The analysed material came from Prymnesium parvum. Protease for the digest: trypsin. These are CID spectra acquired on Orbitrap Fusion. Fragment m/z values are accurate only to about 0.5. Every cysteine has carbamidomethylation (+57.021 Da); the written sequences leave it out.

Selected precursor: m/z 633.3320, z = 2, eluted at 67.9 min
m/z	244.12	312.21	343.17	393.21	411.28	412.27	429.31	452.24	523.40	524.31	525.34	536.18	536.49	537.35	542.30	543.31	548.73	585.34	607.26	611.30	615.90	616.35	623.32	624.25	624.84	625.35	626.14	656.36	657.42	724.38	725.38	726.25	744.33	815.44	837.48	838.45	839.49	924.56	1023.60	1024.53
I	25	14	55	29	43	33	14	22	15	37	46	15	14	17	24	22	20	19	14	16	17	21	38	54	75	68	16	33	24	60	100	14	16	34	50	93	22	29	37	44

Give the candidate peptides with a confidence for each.
ELSVITSPEYK
Probability correct: 0.99

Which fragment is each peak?
- 724.38: y6
- 624.25: parent-H2O^2
- 837.48: y7
- 411.28: b4-H2O
- 623.32: y5
- 524.31: b5-H2O
- 1023.60: y9
- 542.30: b5
- 536.18: y4
- 312.21: b3-H2O
- 429.31: b4

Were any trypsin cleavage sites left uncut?
None present.

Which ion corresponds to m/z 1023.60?
m/z 1023.60 represents y9, namely the last 9 residues (SVITSPEYK), charge 1+.